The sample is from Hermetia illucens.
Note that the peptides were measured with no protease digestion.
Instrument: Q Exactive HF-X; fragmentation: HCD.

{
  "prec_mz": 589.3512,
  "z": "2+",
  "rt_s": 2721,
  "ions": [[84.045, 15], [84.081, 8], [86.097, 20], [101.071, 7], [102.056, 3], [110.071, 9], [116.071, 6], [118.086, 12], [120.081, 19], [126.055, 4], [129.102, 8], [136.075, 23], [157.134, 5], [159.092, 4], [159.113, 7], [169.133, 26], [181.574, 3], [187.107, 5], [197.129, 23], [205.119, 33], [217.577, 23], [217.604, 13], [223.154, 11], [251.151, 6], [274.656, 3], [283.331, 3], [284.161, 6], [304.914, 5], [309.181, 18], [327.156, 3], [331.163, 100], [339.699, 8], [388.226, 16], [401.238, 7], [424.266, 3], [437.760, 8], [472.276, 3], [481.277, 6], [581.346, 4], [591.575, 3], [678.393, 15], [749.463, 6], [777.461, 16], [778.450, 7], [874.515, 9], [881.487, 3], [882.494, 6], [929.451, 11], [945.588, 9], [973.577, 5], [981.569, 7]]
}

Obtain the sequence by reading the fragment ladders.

Precursor m/z 589.3512, charge 2+, neutral mass 1176.688 Da.

The y series is read from the C-terminus and starts from water plus a proton (19.018):
y1 118.086: +99.068 = V
y2 205.119: +87.033 = S
y4 401.238: +196.119 = tentatively P + V, order unknown
y(n) 882.494: +481.256 = an unassigned stretch
y(n) 981.569: +99.075 = V
Final y -> MH+: 196.13 = tentatively P + V, order unknown

The b ions, taken from the N-terminus, build up from a proton (1.007):
b2 197.129: +196.122 = tentatively P + V, order unknown
b(n) 581.346: +384.217 = an unassigned stretch
b(n) 678.393: +97.047 = P
b(n) 777.461: +99.068 = V
b(n) 874.515: +97.054 = P
b(n) 973.577: +99.062 = V
MH+ less water exceeds the last b ion by 186.11, corresponding to tentatively S + V, order unknown

The complement of y 882.494 lies 285.14 from b 581.346: tentatively E + R, or V + W, order unknown

Putting the steps together: [196.122]V[285.14]PVPVSV. This is not a full sequence.

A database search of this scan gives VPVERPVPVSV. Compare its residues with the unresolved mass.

196.122 Da is VP, whose residues add up to 196.121.
285.14 Da is ER, whose residues add up to 285.144.
The whole peptide comes to 1176.687 Da, against 1176.688 measured.

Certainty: very high, 99%
Fragment matches: 205.119: y2; 169.133: a2; 197.129: b2; 777.461: b7; 678.393: b6; 84.045: immonium E-H2O; 118.086: y1; 945.588: a9; 874.515: b8; 339.699: b6 2+; 437.760: b8 2+; 401.238: y4; 981.569: y9; 284.161: internal-PVS; 749.463: a7; 882.494: y8; 187.107: y2-H2O; 973.577: b9; 581.346: b5; 102.056: immonium E